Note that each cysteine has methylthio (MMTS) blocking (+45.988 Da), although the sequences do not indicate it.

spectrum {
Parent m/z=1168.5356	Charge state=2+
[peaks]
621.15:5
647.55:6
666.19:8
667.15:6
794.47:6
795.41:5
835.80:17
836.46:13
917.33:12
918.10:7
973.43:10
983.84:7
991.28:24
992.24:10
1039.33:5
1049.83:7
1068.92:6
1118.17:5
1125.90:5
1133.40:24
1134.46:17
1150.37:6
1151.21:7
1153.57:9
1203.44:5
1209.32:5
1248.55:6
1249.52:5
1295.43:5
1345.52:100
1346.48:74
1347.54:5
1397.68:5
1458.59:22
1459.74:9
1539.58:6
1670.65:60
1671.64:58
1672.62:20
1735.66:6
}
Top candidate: EEEDYPDLPDPLEFTTGLQK
Est. probability: 90%
Also possible: none
PTMs: none | Calculated monoisotopic mass: 2335.0744 Da | Precursor error: -7.6 ppm | Explained intensity: 77% | Bonds covered: 8 of 19 | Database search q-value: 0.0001 | Protein's organism: Bemisia tabaci | Observed mass: 2335.057 Da
Fragment matches:
794.47	y7
1133.40	y10
1248.55	y11
1345.52	y12
1458.59	y13
1670.65	y15
835.80	y15^2
917.33	y16^2
1039.33	y18^2
666.19	b5
991.28	b8
1203.44	b10
973.43	b8-H2O
992.24	b8 isotope
1134.46	y10 isotope
1249.52	y11 isotope
1346.48	y12 isotope
1459.74	y13 isotope
1671.64	y15 isotope

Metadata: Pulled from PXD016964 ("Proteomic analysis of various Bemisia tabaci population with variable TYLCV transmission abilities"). Sample from Bemisia tabaci. Sample details: material: whole adult insects; medium: cotton seedlings. Digested with trypsin. Spectra from LTQ Orbitrap Velos. Fragment m/z values are accurate only to about 0.5.